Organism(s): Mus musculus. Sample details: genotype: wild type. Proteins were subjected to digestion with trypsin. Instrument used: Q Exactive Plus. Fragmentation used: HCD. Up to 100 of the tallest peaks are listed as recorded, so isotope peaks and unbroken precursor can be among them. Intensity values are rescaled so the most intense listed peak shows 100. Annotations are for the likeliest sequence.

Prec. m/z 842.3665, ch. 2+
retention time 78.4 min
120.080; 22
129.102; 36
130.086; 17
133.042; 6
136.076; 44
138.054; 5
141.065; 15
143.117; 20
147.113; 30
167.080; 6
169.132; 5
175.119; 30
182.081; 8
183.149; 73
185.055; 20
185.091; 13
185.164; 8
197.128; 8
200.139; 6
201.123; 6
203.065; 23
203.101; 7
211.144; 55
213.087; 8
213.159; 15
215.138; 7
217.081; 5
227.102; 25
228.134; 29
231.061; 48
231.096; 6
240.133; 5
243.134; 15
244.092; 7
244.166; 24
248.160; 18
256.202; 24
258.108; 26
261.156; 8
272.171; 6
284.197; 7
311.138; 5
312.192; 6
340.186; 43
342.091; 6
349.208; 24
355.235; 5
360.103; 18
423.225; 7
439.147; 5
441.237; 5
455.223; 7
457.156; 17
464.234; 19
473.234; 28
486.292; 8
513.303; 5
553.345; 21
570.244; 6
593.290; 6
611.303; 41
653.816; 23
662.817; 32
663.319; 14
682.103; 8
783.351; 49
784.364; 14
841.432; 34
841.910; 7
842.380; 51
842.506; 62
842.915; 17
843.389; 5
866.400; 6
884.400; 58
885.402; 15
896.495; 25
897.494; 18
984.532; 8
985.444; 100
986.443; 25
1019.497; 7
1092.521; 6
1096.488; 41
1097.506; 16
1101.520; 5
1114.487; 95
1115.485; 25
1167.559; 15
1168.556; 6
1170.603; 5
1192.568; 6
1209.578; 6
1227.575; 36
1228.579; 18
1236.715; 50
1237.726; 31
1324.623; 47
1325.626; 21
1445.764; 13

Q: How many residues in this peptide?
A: Length: 15 residues.

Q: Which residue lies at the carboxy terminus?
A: Lysine (K)

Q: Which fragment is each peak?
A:
mz,ion
147.11,y1
248.16,y2
349.21,y3
464.23,y4
611.30,y5
783.35,y7
884.40,y8
985.44,y9
1114.49,y10
1227.58,y11
1324.62,y12
662.82,y12 2+
231.06,b2
360.10,b3
457.16,b4
570.24,b5
129.10,y1-H2O
130.09,y1-NH3
593.29,y5-H2O
653.82,y12-H2O 2+
342.09,b3-H2O
439.15,b4-H2O
203.07,a2
183.15,int(PL-CO)
185.09,int(TT-H2O)
203.10,int(TT)
211.14,int(PL)
213.09,int(ET-H2O)
215.14,int(LE-CO)
217.08,int(N(+0.98)T)
227.10,int(EP)
231.10,int(ET)
243.13,int(LE)
340.19,int(EPL)
441.24,int(PLET)
120.08,imm(F)
663.32,y12 2+ 13C
885.40,y8 13C
986.44,y9 13C
1115.49,y10 13C
1228.58,y11 13C
1325.63,y12 13C

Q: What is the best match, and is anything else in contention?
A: DDEPLETTGDFN(+0.98)TTK (0.99)

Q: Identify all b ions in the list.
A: b2, b3, b4 and b5.